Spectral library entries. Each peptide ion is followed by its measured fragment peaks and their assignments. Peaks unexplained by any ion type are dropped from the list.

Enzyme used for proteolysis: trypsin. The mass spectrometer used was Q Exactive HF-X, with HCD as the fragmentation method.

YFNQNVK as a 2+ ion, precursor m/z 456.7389
101.073 : 4.6 (immonium Q)
120.083 : 43.8 (immonium F)
129.104 : 31.5 (y1-H2O)
130.088 : 15.0 (y1-NH3)
136.077 : 100.0 (immonium Y)
147.115 : 27.7 (y1)
246.185 : 6.1 (y2)
283.148 : 39.3 (a2)
311.141 : 4.2 (b2)
357.158 : 6.4 (internal NQN)
360.229 : 7.7 (y3)
488.289 : 4.0 (y4)
585.306 : 7.2 (y5-NH3)
602.333 : 38.0 (y5)
749.404 : 22.6 (y6)
How sure: 99%

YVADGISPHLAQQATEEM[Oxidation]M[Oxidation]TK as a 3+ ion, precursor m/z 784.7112
101.073 : 3.2 (immonium Q)
129.104 : 3.8 (y1-H2O)
136.077 : 55.8 (immonium Y)
147.114 : 3.2 (y1)
235.147 : 100.0 (a2)
258.149 : 4.9 (internal GIS)
263.142 : 44.2 (b2)
286.143 : 6.1 (internal VAD)
334.180 : 6.9 (b3)
449.209 : 3.5 (b4)
478.238 : 2.3 (y4-CH4SO)
542.239 : 2.8 (y4)
607.286 : 3.1 (y5-CH4SO)
671.282 : 2.6 (y5)
775.360 : 7.0 (y13++)
791.887 : 4.9 (y14-CH4SO++)
800.323 : 3.1 (y6)
815.382 : 2.4 (y14-NH3++)
823.888 : 11.7 (y14++)
835.407 : 3.1 (y15-CH4SO++)
837.376 : 3.0 (y7-CH4SO)
867.410 : 8.1 (y15++)
901.373 : 4.9 (y7)
908.411 : 2.3 (y8-CH4SO)
920.461 : 6.8 (y17-CH4SO++)
952.465 : 10.9 (y17++)
972.419 : 3.2 (y8)
977.976 : 5.6 (y18-CH4SO++)
1001.449 : 3.1 (y18-NH3++)
1009.976 : 9.1 (y18++)
1013.495 : 21.4 (y19-CH4SO++)
1036.485 : 4.9 (y19-H2O++)
1045.495 : 36.2 (y19++)
1228.527 : 2.7 (y10)
1235.573 : 3.4 (y11-CH4SO)
1299.571 : 4.7 (y11)
1412.645 : 2.6 (y12)
How sure: 99%

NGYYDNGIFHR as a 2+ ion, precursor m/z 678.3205
110.073 : 13.0 (immonium H)
136.077 : 100.0 (immonium Y)
144.079 : 9.4 (a2)
172.074 : 38.5 (b2)
175.121 : 36.8 (y1)
307.146 : 6.7 (a3)
312.182 : 13.7 (y2)
335.139 : 47.1 (b3)
459.252 : 24.7 (y3)
511.250 : 7.7 (y8++)
621.295 : 6.7 (y10++)
629.359 : 17.6 (y5)
743.402 : 27.3 (y6)
858.433 : 38.1 (y7)
1021.496 : 57.3 (y8)
How sure: 99%